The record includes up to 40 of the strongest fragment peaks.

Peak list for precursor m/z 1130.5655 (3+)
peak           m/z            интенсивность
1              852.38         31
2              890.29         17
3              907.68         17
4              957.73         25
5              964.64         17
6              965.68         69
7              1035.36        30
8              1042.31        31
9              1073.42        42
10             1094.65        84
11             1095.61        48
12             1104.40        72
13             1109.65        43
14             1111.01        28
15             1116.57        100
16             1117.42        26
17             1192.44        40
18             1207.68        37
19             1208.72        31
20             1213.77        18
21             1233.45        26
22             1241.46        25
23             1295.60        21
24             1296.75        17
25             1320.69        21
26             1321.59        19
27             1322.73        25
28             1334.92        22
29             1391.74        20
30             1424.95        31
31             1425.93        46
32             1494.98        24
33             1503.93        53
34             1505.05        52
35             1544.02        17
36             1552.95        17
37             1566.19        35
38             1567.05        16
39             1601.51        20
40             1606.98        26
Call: (+43.01)-IVKPNGEKPDEFESGISQALLELEM(+15.99)NSDLK
ID confidence: 20%
Not ruled out: IVK(+43.01)PNGEKPDEFESGISQALLELEM(+15.99)NSDLK [10%]; IVKPNGEK(+43.01)PDEFESGISQALLELEM(+15.99)NSDLK [5%]; anything else [65%]
The fragments leave the site open.
Observed mass: 3388.675 Da
Fragment assignments, assuming the first: y9 = 1094.65; y8 = 965.68; y27²⁺ = 1503.93; y9 iso1 = 1095.61; y21²⁺ = 1192.44; y10 = 1207.68; b28²⁺ = 1566.19; y10 iso1 = 1208.72; y7 = 852.38; y14 = 1606.98; y22²⁺ = 1241.46; y27-H2O²⁺ = 1494.98; y11 = 1320.69; y12 = 1391.74; y11 iso1 = 1321.59; b24³⁺ = 890.29

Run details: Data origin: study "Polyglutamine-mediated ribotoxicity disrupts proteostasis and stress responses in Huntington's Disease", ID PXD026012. Species in the dataset: Homo sapiens and Mus musculus. Recorded for this sample: method: CID, ion trap MS/MS peak list (MaxQuant). The sample was digested using trypsin. Fragment tolerance: 0.5 m/z.